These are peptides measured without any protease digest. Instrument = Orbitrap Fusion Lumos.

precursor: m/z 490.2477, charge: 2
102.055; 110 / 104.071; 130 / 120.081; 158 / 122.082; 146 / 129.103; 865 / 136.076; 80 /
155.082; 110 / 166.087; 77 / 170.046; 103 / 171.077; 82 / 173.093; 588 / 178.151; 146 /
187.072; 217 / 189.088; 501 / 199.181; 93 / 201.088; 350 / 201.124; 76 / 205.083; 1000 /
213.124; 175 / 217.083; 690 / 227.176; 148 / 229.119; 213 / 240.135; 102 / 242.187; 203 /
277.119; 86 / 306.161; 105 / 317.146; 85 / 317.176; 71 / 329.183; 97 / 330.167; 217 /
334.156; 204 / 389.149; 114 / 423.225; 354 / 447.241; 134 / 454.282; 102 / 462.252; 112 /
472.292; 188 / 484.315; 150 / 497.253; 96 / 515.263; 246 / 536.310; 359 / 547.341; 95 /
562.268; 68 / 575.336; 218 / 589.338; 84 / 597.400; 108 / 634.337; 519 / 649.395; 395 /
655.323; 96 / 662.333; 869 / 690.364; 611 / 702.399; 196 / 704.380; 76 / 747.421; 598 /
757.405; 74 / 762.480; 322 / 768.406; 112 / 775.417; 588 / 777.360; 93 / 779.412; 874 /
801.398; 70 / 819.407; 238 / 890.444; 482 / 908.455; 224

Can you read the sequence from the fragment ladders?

The precursor ion at m/z 490.2477 carries charge 2+, so its neutral mass is 978.481 Da.

y series, C-terminal end first, starting from the mass of water plus a proton (19.018):
y? 205.083: +186.065 = a gap that could be W, or A + D, or E + G
y? 779.412: +574.329 = a gap (residues unknown)
y? 908.455: +129.043 = E
Delta (MH+ - last y): 71.03 = A

The b series is read from the N-terminus and starts from a proton (1.007):
b2 201.088: +200.081 = a gap that could be A + E, or C + P
b3 329.183: +128.095 = K
b4 515.263: +186.080 = W
b5 662.333: +147.070 = F
b6 775.417: +113.084 = L/I
b7 890.444: +115.027 = D
Difference between MH+ less water and the last b ion: 71.03 = A

With a calculated mass of 978.481 Da, AEKWFLDA is the matched peptide. The mass differences alone cannot distinguish L from I.

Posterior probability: 0.99
Fragment matches: 102.055: immonium E; 120.081: immonium F; 173.093: a2; 187.072: y2-H2O; 201.088: b2; 205.083: y2; 329.183: b3; 447.241: int WFL; 462.252: int KWF; 497.253: b4-H2O; 515.263: b4; 562.268: int WFLD; 575.336: int KWFL; 634.337: a5; 662.333: b5; 747.421: a6; 757.405: b6-H2O; 775.417: b6; 779.412: y6; 890.444: b7; 908.455: y7
Probably co-isolated: SEILLKEF (2+, m/z 489.78): 166.087: y1; 217.083: b2; 330.167: b3; 423.225: y3; 536.310: y4; 649.395: y5; 762.480: y6